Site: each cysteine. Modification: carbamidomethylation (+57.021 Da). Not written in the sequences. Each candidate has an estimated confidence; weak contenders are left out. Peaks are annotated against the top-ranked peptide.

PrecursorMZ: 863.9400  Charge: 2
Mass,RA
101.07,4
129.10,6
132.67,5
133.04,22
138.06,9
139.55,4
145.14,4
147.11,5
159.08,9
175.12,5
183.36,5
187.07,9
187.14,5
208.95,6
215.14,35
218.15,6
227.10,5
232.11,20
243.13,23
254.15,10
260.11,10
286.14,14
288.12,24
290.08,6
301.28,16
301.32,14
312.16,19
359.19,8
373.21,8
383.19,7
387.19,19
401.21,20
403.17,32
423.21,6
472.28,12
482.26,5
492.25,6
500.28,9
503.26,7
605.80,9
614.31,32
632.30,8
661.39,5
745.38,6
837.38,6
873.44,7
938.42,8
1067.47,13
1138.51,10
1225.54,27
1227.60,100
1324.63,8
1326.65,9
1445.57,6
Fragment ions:
  175.12 y1
  503.26 y4
  632.30 y5
  745.38 y6
  873.44 y7
  1227.60 y10
  614.31 y10++
  215.14 b2
  401.21 b4
  500.28 b5
  492.25 y8-H2O++
  254.15 b3-H2O
  383.19 b4-H2O
  482.26 b5-H2O
  187.14 a2
  373.21 a4
  472.28 a5
  159.08 internal TG
  187.07 internal GE
  227.10 internal PE
  243.13 internal LE
  286.14 internal GEV
  288.12 internal TGE
  387.19 internal TGEV
  101.07 imm Q
Potential peptides:
1. LTGEVPEQQLEEAQR, secure
PTMs: none
Chemical formula: C72H119N21O28
Precursor error: +7.0 ppm
Backbone bonds with an ion: 8 of 14
Source protein: Collagen alpha-3(VI) chain (COL6A3, P12111)
Species: Homo sapiens
Observed mass: 1725.865 Da
Cleavage: one end was not made by the enzyme

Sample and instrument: Origin (species): Homo sapiens. Protein digestion was performed with trypsin. Fragmentation by HCD; spectra measured on Q Exactive HF-X.